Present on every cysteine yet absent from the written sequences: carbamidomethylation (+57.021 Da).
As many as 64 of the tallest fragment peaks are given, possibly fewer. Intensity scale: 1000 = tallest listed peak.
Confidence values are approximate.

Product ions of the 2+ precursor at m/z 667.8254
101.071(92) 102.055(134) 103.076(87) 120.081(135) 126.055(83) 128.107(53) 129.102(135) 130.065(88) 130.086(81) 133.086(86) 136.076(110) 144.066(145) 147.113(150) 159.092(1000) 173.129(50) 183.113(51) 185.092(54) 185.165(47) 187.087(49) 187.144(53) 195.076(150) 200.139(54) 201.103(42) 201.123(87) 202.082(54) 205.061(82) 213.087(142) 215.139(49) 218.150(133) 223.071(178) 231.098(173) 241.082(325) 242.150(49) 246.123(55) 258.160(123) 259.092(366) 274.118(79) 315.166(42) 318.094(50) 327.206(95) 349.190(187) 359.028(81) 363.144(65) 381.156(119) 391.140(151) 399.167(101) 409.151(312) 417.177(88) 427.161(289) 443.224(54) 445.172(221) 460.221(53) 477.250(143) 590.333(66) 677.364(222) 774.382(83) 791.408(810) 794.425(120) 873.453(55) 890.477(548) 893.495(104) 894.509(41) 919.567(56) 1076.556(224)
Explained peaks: y1+ +K 147.113, y2+ +A 218.150, y3+ +M 349.190, y4+ +Q 477.250, y5+ +L 590.333, y6+ +S 677.364, y7+ +N 791.408, y8+ +V 890.477, y9+ +W 1076.556, b2+ +[+42.0106]-ES 259.092, b3+ +W 445.172, y1-H2O+ 129.102, y1-NH3+ 130.086, y2-H2O+ 200.139, y2-NH3+ 201.123, y4-NH3+ 460.221, y7-NH3+ 774.382, y8-NH3+ 873.453, b2-H2O+ 241.082, b3-H2O+ 427.161, a1+ 144.066, a2+ 231.098, a3+ 417.177, internal NS 202.082, internal LQ 242.150, internal SW-CO 246.123, internal SW 274.118, internal NSL 315.166, internal NSLQ 443.224, Q immonium 101.071, E immonium 102.055, W immonium 159.092
First choice: [+42.0106]-ESWVNSLQMAK [confident]
Molecular formula: C58H91N15O19S
Calculated monoisotopic mass: 1333.6336 Da
Mass error: +2.0 ppm
Bond coverage: 9 of 10
From protein: Rho guanine nucleotide exchange factor 10 (ARHGEF10, O15013)
Location: 841-851

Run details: Organism of origin: Homo sapiens. The sample: strain: A549; material: cells; treatment: TNF-alpha; extract: FLAG-TNF receptor complex pull-down, in-gel digestion; method: SILAC labelling; fraction: 2. Protease for the digest: trypsin. Fragmentation was done with HCD.